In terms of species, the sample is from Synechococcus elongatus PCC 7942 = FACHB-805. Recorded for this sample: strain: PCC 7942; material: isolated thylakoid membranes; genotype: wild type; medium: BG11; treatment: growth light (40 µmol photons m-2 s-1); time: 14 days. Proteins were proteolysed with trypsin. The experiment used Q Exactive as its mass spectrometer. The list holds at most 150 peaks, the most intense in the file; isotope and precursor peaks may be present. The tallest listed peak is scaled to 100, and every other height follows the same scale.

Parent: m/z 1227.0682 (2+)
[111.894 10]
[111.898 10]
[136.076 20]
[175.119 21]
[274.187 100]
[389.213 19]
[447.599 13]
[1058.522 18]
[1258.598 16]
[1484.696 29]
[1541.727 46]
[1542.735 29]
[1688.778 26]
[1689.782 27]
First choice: SGIGDTAYFGPEAEFFIFDDVR (strong)
Mods: none
Elemental formula: C114H157N25O36
Error: -0.2 ppm
Matched intensity: 91%
Bond coverage: 8 of 21
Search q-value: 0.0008
Cleavage: one end was not made by the enzyme
Order taken from the database: S1-Y8, P11-E12, A13-E14, F15-D19
Interpreted peaks:
136.076 imm(Y)
175.119 y1+
274.187 y2+
389.213 y3+
1058.522 y8+
1258.598 y10+
1484.696 y12+
1541.727 y13+
1542.735 y13+ 13C
1688.778 y14+
1689.782 y14+ 13C